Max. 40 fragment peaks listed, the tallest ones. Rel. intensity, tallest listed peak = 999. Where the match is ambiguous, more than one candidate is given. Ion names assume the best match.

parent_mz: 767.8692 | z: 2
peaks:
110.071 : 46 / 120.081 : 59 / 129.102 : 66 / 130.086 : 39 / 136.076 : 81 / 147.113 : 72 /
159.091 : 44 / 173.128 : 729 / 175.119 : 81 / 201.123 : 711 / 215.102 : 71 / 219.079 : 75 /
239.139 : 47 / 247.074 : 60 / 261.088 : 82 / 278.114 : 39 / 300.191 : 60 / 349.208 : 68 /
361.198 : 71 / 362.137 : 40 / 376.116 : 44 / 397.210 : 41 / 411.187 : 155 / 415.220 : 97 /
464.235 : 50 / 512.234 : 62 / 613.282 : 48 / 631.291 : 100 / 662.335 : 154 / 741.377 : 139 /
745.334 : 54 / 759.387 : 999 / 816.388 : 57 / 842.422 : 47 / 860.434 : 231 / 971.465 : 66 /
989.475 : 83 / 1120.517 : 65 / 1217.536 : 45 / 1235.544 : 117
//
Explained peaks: 147.113 y1 +K, 349.208 y3 +TT, 464.235 y4 +D, 662.335 y6 +PT, 759.387 y7 +P, 860.434 y8 +T, 989.475 y9 +E, 1120.517 y10 +M, 1235.544 y11 +D, 201.123 b2 +SL, 300.191 b3 +V, 415.220 b4 +D, 129.102 y1-H2O, 130.086 y1-NH3, 741.377 y7-H2O, 842.422 y8-H2O, 971.465 y9-H2O, 1217.536 y11-H2O, 397.210 b4-H2O, 173.128 a2, 215.102 internal-VD, 219.079 internal-DM-CO, 247.074 internal-DM, 261.088 internal-ME, 362.137 internal-MET, 376.116 internal-DME, 411.187 internal-PPTD, 512.234 internal-PPTDT, 613.282 internal-PPTDTT
Peptide call: SLVDMETPPTDTTK (99%)
Elemental formula: C64H107N15O26S | Precursor error: +0.4 ppm | Bond coverage: 10 of 13 | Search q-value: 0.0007

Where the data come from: Species listed for the study: Spodoptera frugiperda and Trichoplusia ni. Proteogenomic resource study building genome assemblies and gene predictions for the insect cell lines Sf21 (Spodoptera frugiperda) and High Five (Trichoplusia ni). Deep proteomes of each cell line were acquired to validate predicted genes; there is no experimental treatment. Sample details: strain: Sf21; material: cells; extract: tryptic peptides, high pH reversed-phase prefractionated; method: MaxQuant Andromeda peak list, HCD FTMS. Enzymatic digestion was performed using trypsin. Where isotope peaks gave a fragment's charge, it was converted to its singly charged m/z.